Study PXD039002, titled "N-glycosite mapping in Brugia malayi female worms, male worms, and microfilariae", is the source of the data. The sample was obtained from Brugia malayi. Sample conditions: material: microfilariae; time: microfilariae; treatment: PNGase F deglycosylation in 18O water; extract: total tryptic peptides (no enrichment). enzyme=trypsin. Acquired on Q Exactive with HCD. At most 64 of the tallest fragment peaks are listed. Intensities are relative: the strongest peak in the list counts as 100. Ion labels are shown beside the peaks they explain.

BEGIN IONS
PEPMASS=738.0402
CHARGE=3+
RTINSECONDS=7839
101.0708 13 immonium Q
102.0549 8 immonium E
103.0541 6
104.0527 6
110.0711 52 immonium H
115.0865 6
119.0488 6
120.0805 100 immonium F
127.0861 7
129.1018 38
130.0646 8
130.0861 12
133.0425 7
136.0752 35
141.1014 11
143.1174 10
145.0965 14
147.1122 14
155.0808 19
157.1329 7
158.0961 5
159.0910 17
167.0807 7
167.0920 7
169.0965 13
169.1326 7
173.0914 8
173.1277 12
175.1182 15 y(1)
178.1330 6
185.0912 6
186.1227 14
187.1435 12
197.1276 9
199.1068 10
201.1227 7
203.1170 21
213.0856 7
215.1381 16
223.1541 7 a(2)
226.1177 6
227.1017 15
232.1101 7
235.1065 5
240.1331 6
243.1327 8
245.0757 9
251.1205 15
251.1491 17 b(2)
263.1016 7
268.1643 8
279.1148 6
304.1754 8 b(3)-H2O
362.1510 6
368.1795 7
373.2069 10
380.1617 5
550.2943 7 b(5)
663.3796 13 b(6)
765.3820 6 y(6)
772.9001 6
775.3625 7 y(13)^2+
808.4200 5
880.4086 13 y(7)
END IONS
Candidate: HLAVELPPDFNVDEFVSQR (prob. 90%)
Elemental formula: C100H150N26O31
Monoisotopic mass: 2211.0960 Da
Error: +1.2 ppm
Cleavages seen: 6 of 18
Protein match: BMA-UNC-112 (bma-unc-112, A0A0K0J7L2)
Residues: 544-562
Taxon: Brugia malayi